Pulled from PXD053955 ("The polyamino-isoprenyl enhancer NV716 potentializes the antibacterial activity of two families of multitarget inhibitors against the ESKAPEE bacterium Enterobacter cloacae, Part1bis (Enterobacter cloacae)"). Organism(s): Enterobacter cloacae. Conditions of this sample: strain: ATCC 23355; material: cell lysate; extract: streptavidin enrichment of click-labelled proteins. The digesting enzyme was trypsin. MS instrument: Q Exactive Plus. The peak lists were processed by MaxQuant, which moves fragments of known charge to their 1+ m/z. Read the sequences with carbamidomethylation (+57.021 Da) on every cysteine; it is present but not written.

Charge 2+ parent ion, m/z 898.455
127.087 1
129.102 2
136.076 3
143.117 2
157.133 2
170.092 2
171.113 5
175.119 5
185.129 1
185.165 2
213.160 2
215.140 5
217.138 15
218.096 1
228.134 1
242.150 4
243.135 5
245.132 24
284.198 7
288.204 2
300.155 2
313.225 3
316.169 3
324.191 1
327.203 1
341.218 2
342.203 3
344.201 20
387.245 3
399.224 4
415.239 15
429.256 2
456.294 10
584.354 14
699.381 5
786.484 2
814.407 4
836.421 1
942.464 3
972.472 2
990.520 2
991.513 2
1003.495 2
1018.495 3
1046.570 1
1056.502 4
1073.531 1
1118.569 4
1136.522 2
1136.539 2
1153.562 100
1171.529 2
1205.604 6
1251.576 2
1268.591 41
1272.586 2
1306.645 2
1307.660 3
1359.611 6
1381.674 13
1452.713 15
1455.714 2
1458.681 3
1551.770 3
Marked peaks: 175.119 is y(1), 288.204 is y(2), 456.294 is y(4), 584.354 is y(5), 699.381 is y(6), 814.407 is y(7), 942.464 is y(8), 1056.502 is y(9), 1153.562 is y(10), 1268.591 is y(11), 1381.674 is y(12), 1452.713 is y(13), 1551.770 is y(14), 245.132 is b(2), 344.201 is b(3), 415.239 is b(4), 1136.539 is y(10)-NH3, 217.138 is a(2), 387.245 is a(4), 143.117 is internal-VA-CO, 157.133 is internal-AI-CO, 171.113 is internal-VA, 185.129 is internal-AI, 185.165 is internal-LV-CO, 213.160 is internal-LV, 284.198 is internal-LVA, 300.155 is internal-AID, 399.224 is internal-VAID
Assignment: MLVAIDPNQDDQPALR (near certain)
Molecular formula: C76H126N22O26S
Calculated monoisotopic mass: 1794.8934 Da
Explained intensity: 78%
Precursor neutral mass: 1794.895 Da
Termini: one end was not made by the enzyme